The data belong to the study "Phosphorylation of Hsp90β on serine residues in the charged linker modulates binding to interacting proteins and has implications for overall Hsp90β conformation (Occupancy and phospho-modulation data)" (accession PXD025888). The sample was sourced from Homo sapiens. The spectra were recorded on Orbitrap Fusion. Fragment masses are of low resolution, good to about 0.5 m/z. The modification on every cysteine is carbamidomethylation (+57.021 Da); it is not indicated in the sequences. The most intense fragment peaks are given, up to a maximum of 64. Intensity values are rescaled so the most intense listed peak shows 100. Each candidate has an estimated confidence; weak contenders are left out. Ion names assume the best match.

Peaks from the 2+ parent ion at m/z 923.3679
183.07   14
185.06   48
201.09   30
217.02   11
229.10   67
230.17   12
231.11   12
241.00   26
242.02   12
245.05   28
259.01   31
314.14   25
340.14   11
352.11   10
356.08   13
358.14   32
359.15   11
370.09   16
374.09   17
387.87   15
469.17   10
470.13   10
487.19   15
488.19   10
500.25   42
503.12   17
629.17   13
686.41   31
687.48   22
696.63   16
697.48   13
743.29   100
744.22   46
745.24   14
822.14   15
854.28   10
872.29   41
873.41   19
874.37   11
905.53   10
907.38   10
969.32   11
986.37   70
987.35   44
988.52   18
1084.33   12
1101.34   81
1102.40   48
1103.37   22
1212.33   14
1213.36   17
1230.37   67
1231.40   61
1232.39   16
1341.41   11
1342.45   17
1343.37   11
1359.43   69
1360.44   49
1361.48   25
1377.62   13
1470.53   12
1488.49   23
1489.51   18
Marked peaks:
m/z 185.06: y1
m/z 314.14: y2
m/z 500.25: y3
m/z 629.17: y4
m/z 686.41: y5
m/z 743.29: y6
m/z 872.29: y7
m/z 986.37: y8
m/z 1101.34: y9
m/z 1230.37: y10
m/z 1359.43: y11
m/z 1488.49: y12
m/z 229.10: b2
m/z 358.14: b3
m/z 487.19: b4
m/z 745.24: b6
m/z 1103.37: b9
m/z 854.28: y7-H2O
m/z 969.32: y8-NH3
m/z 1084.33: y9-NH3
m/z 1342.45: y11-NH3
m/z 1470.53: y12-H2O
m/z 340.14: b3-H2O
m/z 469.17: b4-H2O
m/z 201.09: a2
m/z 359.15: b3 iso1
m/z 744.22: y6 iso1
m/z 873.41: y7 iso1
m/z 987.35: y8 iso1
m/z 1102.40: y9 iso1
m/z 1231.40: y10 iso1
m/z 1343.37: y11-NH3 iso1
m/z 1360.44: y11 iso1
m/z 1489.51: y12 iso1
Top candidate: LDEEEEDNEGGEWER(+10.01)
Estimated probability: 99%
Modified residues: a heavy SILAC label on R15
Formula: C68[13C]6H106N16[15N]4O35
Precursor mass error: +0.0 ppm
Explained intensity: 72%
Bond coverage: 13 of 14
Precursor neutral mass: 1844.721 Da
Order not fixed by the main ion series: L1-D2